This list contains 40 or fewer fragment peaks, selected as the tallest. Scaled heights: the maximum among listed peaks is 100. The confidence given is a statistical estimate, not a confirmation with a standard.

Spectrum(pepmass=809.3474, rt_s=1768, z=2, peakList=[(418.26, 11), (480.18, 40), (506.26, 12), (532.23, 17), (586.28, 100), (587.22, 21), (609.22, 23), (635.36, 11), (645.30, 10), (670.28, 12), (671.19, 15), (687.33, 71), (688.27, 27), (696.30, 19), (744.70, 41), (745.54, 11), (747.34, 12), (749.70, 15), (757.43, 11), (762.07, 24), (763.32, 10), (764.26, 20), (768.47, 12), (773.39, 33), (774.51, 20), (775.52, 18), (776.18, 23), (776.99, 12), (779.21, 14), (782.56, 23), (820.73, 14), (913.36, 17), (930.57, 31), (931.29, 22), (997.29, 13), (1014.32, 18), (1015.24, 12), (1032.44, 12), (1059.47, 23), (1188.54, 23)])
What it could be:
#1 [+42.0106]-SNGEEENETPAAEAK (moderate)
Precursor neutral mass: 1616.680 Da
Matched peaks: y4 at 418.26 | y6 at 586.28 | y6 isotope at 587.22 | b6-H2O or y7-NH3 at 670.28 | b6-NH3 at 671.19 | y7 at 687.33 | b6 at 688.27 | y14²⁺ at 744.70 | b8-H2O or y9-NH3 at 913.36 | y9 at 930.57 | b8 at 931.29 | b9-H2O at 1014.32 | b9-H2O isotope at 1015.24 | b9 at 1032.44 | y10 at 1059.47 | y11 at 1188.54

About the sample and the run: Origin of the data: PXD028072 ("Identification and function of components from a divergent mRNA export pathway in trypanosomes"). Origin (species): Trypanosoma cruzi Dm28c. Conditions of this sample: strain: Dm28c; treatment: pull-down bait TcSub2. Proteins were digested with trypsin. Spectra from LTQ Orbitrap XL ETD. Fragment tolerance: 0.5 m/z.